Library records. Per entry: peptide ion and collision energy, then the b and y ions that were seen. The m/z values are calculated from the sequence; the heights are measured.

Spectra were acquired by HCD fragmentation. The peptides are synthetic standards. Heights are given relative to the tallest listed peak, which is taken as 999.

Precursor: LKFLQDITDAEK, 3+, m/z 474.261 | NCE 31
147.113 | 145 y1+
231.613 | 3 y4++
242.186 | 156 b2+
251.673 | 2 b4++
276.155 | 110 y2+
282.137 | 50 y5++
315.702 | 19 b5++
338.679 | 19 y6++
347.193 | 309 y3+
373.216 | 107 b6++
389.255 | 117 b3+
460.222 | 6 y8++
462.219 | 307 y4+
480.282 | 9 b8++
502.339 | 54 b4+
516.764 | 4 y9++
563.267 | 999 y5+
630.397 | 29 b5+
637.835 | 4 b11++
654.346 | 93 y11++
676.351 | 118 y6+
745.424 | 290 b6+
791.378 | 191 y7+
858.508 | 12 b7+
919.437 | 25 y8+
1032.521 | 17 y9+
1179.589 | 10 y10+

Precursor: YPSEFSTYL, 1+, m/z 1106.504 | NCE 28
261.123 | 253 b2+
348.155 | 236 b3+
477.198 | 784 b4+
624.266 | 999 b5+
711.298 | 490 b6+
812.346 | 437 b7+
943.441 | 341 y8+
975.409 | 421 b8+

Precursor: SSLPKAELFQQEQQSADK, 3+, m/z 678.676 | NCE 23
147.113 | 151 y1+
175.071 | 77 b2+
262.140 | 245 y2+
288.155 | 157 b3+
333.177 | 143 y3+
413.737 | 76 b8++
420.209 | 417 y4+
467.217 | 219 y8++
487.271 | 261 b9++
531.247 | 476 y9++
548.267 | 318 y5+
551.301 | 354 b10++
604.781 | 163 y10++
615.330 | 343 b11++
661.323 | 141 y11++
676.326 | 576 y6+
679.851 | 210 b12++
713.383 | 168 b7+
743.880 | 53 b13++
805.369 | 757 y7+
807.910 | 68 b14++
826.467 | 808 b8+
851.426 | 69 b15++
873.936 | 999 y15++
930.479 | 178 y16++
933.427 | 965 y8+
944.458 | 128 b17++
973.535 | 594 b9+
1061.486 | 341 y9+
1101.594 | 300 b10+
1229.652 | 73 b11+